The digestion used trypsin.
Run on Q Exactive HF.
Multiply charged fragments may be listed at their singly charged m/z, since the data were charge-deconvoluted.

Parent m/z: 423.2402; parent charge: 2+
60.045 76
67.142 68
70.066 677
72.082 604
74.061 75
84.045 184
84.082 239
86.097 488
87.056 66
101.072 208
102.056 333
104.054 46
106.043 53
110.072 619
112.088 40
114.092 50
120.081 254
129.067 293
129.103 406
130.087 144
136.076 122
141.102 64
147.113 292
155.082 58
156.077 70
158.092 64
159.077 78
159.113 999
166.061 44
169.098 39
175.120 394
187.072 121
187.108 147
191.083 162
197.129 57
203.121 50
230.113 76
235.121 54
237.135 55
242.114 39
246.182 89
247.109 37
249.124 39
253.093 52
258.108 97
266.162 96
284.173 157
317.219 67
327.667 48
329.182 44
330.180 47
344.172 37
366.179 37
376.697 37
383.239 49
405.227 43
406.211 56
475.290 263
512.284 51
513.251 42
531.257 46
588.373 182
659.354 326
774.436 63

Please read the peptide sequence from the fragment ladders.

A neutral mass of 844.466 Da follows from the precursor at m/z 423.2402 with charge 2+.

y-ion ladder, read starting at the C-terminus, from H2O plus a proton (19.018):
y1 147.113: +128.095 = K
y2 246.182: +99.069 = V
y3 317.219: +71.037 = A
y5 475.290: +158.071 = possibly A + S, or G + T
y6 588.373: +113.083 = L/I
y ion 774.436: +186.063 = possibly W, or A + D, or E + G
From the final y ion to the full peptide (MH+): 71.04 = A

From the N-terminus, the b series, with one proton (1.007) as its origin:
b ion 129.067: +128.060 = possibly Q, or A + G
b ion 258.108: +129.041 = E

Between the cleavages of b 129.067 and y 774.436, by the precursor mass: 57.02 = G

These steps get as far as AGEL<gap 158.071>AVK, leaving the gaps open. Read L as L or I.

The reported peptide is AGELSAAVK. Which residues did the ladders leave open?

The gap of 158.071 is SA, calculated 158.069.
The whole peptide comes to 844.465 Da, against 844.466 measured.

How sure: 99%
What each peak is:
| m/z | ion |
|---|---|
| 60.045 | S immonium |
| 72.082 | V immonium |
| 84.045 | E-H2O immonium |
| 84.082 | K-NH3 immonium |
| 86.097 | L/I immonium |
| 101.072 | a2 |
| 102.056 | E immonium |
| 129.067 | b2 |
| 129.103 | y1-H2O |
| 130.087 | y1-NH3 |
| 147.113 | y1 |
| 230.113 | a3 |
| 246.182 | y2 |
| 258.108 | b3 |
| 317.219 | y3 |
| 329.182 | internal-SAAV |
| 475.290 | y5 |
| 588.373 | y6 |
| 774.436 | y8 |